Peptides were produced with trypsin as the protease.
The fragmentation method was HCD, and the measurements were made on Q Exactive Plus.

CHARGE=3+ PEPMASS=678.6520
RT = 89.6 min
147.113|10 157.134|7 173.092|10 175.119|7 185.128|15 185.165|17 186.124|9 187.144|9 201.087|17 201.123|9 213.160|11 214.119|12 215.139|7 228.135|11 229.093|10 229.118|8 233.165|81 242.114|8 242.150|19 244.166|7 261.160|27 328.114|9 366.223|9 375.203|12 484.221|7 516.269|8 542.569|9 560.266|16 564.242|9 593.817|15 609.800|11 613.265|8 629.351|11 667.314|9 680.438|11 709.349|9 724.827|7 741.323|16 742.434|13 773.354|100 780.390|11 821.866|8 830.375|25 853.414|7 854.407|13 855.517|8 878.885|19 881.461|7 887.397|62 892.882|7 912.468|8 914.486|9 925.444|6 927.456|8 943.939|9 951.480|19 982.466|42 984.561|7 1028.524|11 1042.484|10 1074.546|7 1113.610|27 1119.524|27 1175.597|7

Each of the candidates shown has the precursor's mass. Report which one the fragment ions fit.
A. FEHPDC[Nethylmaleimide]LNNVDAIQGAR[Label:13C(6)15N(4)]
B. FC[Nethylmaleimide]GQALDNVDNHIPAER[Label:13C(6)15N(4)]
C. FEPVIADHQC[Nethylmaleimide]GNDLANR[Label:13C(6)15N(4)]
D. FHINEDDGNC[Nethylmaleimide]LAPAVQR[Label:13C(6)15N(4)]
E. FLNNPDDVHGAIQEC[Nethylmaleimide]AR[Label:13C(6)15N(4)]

Option E.

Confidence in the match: 99%
Assignments: 185.128 is y1; 228.135 is int. LN; 229.093 is int. NN; 233.165 is a2; 242.150 is int. IQ; 261.160 is b2; 328.114 is int. PDD; 375.203 is b3; 484.221 is y3; 560.266 is y9(2+); 564.242 is int. PDDVH; 609.800 is y10(2+); 613.265 is y4; 667.314 is y11(2+); 724.827 is y12(2+); 741.323 is y5; 773.354 is y13(2+); 821.866 is y14-NH3(2+); 830.375 is y14(2+); 854.407 is y6; 878.885 is y15-NH3(2+); 887.397 is y15(2+); 925.444 is y7; 943.939 is y16(2+); 982.466 is y8; 1119.524 is y9